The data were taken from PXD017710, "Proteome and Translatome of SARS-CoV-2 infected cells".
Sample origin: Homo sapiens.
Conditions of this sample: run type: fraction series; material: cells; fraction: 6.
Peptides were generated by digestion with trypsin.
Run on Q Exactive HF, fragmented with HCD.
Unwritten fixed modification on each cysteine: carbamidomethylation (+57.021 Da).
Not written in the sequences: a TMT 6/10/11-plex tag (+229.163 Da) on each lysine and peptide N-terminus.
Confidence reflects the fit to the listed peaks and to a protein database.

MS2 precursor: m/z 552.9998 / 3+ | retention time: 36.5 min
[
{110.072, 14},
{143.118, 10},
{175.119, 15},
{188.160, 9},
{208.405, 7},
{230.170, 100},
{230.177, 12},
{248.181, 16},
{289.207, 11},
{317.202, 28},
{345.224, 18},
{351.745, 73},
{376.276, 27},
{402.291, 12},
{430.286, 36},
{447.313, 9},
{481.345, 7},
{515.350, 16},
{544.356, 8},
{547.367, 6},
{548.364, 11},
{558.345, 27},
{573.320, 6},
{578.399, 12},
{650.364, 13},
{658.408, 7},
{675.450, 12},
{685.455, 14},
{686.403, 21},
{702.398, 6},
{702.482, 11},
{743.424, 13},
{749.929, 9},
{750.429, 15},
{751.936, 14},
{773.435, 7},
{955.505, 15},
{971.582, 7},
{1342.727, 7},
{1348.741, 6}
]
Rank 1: SLQQGPDGLRK
Assignment confidence: secure, 99%
Formula: C66[13C]8H127N19[15N]2O21 | Monoisotopic mass: 1655.9724 Da | Backbone bonds with an ion: 7 of 10 | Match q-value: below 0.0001 | Organism: Homo sapiens | Observed mass: 1655.978 Da | Stretches of unproven order: P6-D7, G8-R10
Peak assignments:
y(1) +K	376.276
y(4) +GLR	702.482
y(4)++	351.745
y(7) +GPD	971.582
b(1) +S	317.202
b(2) +L	430.286
b(3) +Q	558.345
b(4) +Q	686.403
b(5) +G	743.424
b(7) +PD	955.505
y(2)-NH3	515.350
y(4)-NH3	685.455
a(1)	289.207
a(2)	402.291
a(4)	658.408
whole tag	230.170